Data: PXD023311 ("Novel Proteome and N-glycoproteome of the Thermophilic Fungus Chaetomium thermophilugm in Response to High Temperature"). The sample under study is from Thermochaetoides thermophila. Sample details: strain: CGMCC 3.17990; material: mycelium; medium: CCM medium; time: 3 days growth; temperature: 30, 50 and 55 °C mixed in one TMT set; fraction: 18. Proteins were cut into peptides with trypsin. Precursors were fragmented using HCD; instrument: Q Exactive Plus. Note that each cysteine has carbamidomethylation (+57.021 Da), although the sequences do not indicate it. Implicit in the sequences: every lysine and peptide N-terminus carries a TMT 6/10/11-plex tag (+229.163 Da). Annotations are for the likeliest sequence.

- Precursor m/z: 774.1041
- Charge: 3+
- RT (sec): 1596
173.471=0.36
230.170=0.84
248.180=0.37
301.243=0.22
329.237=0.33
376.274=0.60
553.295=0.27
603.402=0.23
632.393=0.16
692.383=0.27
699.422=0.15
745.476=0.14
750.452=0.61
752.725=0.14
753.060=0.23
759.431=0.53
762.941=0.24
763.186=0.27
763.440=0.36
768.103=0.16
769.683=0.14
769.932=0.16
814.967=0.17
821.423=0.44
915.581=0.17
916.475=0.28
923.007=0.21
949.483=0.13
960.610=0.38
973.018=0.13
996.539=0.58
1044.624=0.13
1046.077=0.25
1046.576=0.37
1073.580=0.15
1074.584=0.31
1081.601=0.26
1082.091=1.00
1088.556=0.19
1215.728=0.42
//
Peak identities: 376.27 is y1 | 603.40 is y3 | 960.61 is y6 | 1215.73 is y9 | 750.45 is y11 2+ | 814.97 is y12 2+ | 923.01 is y14 2+ | 996.54 is y15 2+ | 329.24 is b1 | 692.38 is b4 | 821.42 is b5 | 949.48 is b6 | 553.30 is b7 2+ | 916.48 is b14 2+ | 973.02 is b15 2+ | 1044.62 is y7-NH3 | 1088.56 is b7-NH3 | 301.24 is a1 | 768.10 is parent-H2O 3+ | 230.17 is tag ion
Candidate: VFSEEQRPGTPLFNIK - confident
Mods: only the fixed ones; Chemical formula: C101[13C]8H172N24[15N]2O29; Theoretical neutral mass: 2319.2993 Da; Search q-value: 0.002; Protein: Elongation factor 2 (CTHT_0033570, G0S5T7); Protein positions: 756-771; Species: Chaetomium thermophilum; Precursor neutral mass: 2319.290 Da; Cleavage: one end was not made by the enzyme; Residues whose order the peaks leave open: S3-E4, P8-T10, P11-F13